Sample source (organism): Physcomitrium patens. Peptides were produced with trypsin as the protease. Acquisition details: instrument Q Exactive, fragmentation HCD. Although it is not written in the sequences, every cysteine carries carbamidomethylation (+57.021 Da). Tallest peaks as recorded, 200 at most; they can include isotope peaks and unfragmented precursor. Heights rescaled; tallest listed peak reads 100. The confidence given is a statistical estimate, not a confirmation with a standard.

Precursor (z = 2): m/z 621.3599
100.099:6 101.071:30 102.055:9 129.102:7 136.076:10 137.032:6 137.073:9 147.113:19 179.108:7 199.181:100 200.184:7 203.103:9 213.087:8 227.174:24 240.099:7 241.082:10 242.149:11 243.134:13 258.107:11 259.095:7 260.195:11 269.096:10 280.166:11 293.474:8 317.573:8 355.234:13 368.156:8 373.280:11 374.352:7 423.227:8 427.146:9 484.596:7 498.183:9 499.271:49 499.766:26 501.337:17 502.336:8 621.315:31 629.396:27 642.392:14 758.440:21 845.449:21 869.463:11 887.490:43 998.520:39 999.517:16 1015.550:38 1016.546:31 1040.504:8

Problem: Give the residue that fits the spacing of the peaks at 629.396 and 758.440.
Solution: The match is glutamate (E): gap 129.044, residue mass 129.043.

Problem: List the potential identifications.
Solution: {"IIQEEGAGALLK": "secure"}

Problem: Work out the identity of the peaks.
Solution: [(147.113, "y1"), (260.195, "y2"), (373.280, "y3"), (501.337, "y5"), (629.396, "y7"), (758.440, "y8"), (887.490, "y9"), (1015.550, "y10"), (227.174, "b2"), (355.234, "b3"), (129.102, "y1-H2O"), (869.463, "y9-H2O"), (998.520, "y10-NH3"), (499.271, "y10-H2O(2+)"), (499.766, "y10-NH3(2+)"), (199.181, "a2"), (240.099, "internal QE-H2O"), (241.082, "internal EE-H2O"), (242.149, "internal IQ"), (258.107, "internal QE"), (259.095, "internal EE"), (101.071, "Q immonium"), (102.055, "E immonium"), (200.184, "a2 isotope"), (502.336, "y5 isotope"), (999.517, "y10-NH3 isotope"), (1016.546, "y10 isotope")]

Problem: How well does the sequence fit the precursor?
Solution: A theoretical m/z of 621.3586 puts the error at +2.0 ppm.

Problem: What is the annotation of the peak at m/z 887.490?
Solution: The ion y9 accounts for m/z 887.490: the last 9 residues (EEGAGALLK), charge 1+.

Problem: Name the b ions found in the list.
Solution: b2 and b3.

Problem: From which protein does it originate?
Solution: S-adenosylmethionine transporter (LOC112290040, A0A7I4AAF7), residues 328 to 339.